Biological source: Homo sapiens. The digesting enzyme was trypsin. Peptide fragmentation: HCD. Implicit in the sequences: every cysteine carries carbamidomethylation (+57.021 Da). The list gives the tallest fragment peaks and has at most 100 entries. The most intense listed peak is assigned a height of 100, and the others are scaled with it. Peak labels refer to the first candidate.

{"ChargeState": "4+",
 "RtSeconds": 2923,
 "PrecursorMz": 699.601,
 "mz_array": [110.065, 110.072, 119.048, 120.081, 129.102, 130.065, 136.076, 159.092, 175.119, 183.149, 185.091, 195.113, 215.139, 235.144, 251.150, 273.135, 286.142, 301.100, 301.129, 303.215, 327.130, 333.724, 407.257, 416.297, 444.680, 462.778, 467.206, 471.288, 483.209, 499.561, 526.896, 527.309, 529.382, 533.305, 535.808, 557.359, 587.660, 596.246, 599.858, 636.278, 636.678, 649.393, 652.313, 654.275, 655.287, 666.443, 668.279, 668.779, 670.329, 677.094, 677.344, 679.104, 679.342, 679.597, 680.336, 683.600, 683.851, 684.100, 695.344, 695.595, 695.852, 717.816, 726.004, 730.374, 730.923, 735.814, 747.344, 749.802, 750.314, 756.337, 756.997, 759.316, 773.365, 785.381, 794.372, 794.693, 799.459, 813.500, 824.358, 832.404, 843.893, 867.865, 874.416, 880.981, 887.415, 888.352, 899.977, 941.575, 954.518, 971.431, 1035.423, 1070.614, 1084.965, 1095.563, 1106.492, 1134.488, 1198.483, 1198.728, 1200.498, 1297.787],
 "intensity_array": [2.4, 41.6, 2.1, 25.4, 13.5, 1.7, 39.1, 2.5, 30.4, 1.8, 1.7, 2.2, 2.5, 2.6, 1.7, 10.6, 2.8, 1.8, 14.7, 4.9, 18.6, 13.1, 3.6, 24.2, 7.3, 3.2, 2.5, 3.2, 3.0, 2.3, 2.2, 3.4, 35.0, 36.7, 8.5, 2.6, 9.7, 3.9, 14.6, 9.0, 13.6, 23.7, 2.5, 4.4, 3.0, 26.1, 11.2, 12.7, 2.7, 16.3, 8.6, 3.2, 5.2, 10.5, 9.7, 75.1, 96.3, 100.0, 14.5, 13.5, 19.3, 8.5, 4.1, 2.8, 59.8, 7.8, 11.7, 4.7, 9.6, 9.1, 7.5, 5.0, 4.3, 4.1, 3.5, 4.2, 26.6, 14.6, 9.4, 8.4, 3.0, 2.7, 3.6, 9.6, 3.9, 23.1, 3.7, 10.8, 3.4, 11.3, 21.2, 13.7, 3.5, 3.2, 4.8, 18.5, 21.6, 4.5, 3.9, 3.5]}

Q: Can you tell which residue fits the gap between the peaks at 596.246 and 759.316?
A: Observed 163.070, residue mass 163.063, matched to tyrosine (Y).

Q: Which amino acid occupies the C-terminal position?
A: Arginine (R).

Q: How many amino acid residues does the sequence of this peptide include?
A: 20 residues in total.

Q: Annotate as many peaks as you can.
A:
mz,ion
175.119,y_1
303.215,y_2
416.297,y_3
529.382,y_4
666.443,y_5
333.724,y_5^2+
813.500,y_6
407.257,y_6^2+
941.575,y_7
471.288,y_7^2+
1070.614,y_8
535.808,y_8^2+
599.858,y_9^2+
1297.787,y_10
649.393,y_10^2+
730.923,y_11^2+
799.459,y_12^2+
533.305,y_12^3+
880.981,y_13^2+
587.660,y_13^3+
954.518,y_14^2+
636.678,y_14^3+
467.206,b_3
596.246,b_4
759.316,b_5
888.352,b_6
444.680,b_6^2+
1035.423,b_7
1198.483,b_8
668.279,b_9^2+
749.802,b_10^2+
756.337,b_16^3+
874.416,b_19^3+
462.778,y_7-NH3^2+
824.358,b_6-CH4SO
971.431,b_7-CH4SO
1134.488,b_8-CH4SO
683.600,p-CH4SO^4+
695.344,p-NH3^4+
251.150,internal HL
273.135,internal YH-CO
301.129,internal YH
110.072,immonium H
120.081,immonium F
136.076,immonium Y
668.779,b_9^2+ 13C
683.851,p-CH4SO^4+ 13C
684.100,p-CH4SO^4+ 13C2
695.595,p-NH3^4+ 13C
695.852,p-NH3^4+ 13C2

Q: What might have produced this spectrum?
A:
  M(+15.99)RYEYEFYHYVKEQFHLLKR: 99%

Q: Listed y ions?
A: y1, y2, y3, y4, y5, y6, y7, y8, y9, y10, y11, y12, y13 and y14.